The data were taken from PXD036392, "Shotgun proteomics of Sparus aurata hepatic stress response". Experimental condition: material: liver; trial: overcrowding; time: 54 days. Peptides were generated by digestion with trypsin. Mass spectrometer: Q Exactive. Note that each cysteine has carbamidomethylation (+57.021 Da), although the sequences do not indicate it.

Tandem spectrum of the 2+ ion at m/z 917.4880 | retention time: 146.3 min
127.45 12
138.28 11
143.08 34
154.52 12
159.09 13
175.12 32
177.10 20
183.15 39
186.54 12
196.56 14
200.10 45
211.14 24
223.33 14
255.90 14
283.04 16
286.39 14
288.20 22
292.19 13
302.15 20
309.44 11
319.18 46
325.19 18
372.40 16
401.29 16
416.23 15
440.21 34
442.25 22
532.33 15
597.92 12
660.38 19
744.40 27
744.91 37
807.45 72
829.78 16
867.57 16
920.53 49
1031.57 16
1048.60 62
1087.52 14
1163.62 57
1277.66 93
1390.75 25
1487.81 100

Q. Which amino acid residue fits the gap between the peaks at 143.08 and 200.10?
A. The peaks are 57.02 apart, matching glycine (G) with residue mass 57.02.

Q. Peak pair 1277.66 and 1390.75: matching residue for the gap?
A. Gap: 113.09 | Match: leucine or isoleucine (L/I) | Residue mass: 113.08

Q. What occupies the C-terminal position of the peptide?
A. Arginine, written R.

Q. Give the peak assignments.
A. [(143.08, "b2"), (175.12, "y1"), (183.15, "int PL-28"), (200.10, "b3"), (211.14, "int PL"), (288.20, "y2"), (302.15, "int GFP"), (325.19, "int PLN"), (401.29, "y3"), (440.21, "int PLND"), (532.33, "y4"), (660.38, "y5"), (744.40, "y12^2"), (744.91, "y12^2 M+1"), (807.45, "y6"), (920.53, "y7"), (1031.57, "y8-17"), (1048.60, "y8"), (1163.62, "y9"), (1277.66, "y10"), (1390.75, "y11"), (1487.81, "y12")]

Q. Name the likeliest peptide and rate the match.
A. AAGFPLNDQLFQMIIR [very strong]